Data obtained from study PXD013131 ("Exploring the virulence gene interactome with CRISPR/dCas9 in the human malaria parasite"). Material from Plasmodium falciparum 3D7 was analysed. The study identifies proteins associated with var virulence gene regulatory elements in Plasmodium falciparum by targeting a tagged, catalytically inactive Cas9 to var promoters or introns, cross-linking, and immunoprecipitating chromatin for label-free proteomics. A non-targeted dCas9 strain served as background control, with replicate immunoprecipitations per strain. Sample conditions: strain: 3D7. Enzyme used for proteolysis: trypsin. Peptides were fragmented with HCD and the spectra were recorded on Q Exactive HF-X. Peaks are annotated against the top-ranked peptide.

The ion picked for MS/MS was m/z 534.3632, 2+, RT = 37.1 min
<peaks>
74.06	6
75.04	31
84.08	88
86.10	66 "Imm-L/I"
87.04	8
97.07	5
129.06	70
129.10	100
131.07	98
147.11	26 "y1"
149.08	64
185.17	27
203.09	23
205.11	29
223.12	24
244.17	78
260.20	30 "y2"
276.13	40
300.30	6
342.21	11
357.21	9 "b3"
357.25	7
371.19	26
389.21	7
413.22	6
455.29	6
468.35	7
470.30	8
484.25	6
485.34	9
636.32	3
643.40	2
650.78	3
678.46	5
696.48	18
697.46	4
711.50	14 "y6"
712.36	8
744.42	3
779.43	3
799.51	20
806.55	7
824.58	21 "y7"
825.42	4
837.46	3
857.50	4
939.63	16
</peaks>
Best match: DKLKLPLIK
Conf.: fairly confident
Lower-ranked matches: none in contention
PTMs: none; Formula: C51H94N12O12; Calculated monoisotopic mass: 1066.7114 Da; Error: +0.4 ppm; Explained intensity: 16%; Backbone bonds with an ion: 4 of 8; Source protein: Cytoadherence linked asexual protein 2 (PF3D7_0220800, O96279); Species: Plasmodium falciparum; Precursor neutral mass: 1066.712 Da; Stretches of unproven order: D1-K2, K4-L7